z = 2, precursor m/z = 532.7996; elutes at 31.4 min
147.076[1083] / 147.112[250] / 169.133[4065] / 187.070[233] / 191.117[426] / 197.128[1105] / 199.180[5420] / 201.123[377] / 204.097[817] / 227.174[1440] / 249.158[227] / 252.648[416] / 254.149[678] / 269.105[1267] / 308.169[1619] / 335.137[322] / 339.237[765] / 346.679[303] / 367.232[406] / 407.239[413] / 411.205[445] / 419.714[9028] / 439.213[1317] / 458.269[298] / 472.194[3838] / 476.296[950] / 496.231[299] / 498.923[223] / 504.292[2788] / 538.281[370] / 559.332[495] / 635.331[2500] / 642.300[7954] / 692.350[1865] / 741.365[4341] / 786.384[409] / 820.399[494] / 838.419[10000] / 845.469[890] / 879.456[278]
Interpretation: ILPVGIHMGQ
Confidence: near certain
Modifications: none | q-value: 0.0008 | Residues whose order the peaks leave open: G5-I6
Assigned peaks: [(147.08, "y1"), (169.13, "internal PV-CO"), (187.07, "y2-NH3"), (197.13, "internal PV"), (199.18, "a2"), (204.10, "y2"), (227.17, "b2"), (254.15, "internal PVG"), (269.11, "internal HM"), (308.17, "internal GIH"), (335.14, "y3"), (367.23, "internal LPVG"), (407.24, "internal VGIH"), (419.71, "y8^2+"), (439.21, "internal GIHM"), (472.19, "y4"), (504.29, "internal PVGIH"), (635.33, "internal PVGIHM"), (642.30, "y6"), (741.37, "y7"), (838.42, "y8")]

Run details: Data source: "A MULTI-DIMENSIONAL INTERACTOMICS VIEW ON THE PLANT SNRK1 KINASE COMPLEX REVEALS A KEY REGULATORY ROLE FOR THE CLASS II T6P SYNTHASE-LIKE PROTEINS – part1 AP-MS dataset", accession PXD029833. Material from Arabidopsis thaliana was analysed. Digestion enzyme: trypsin.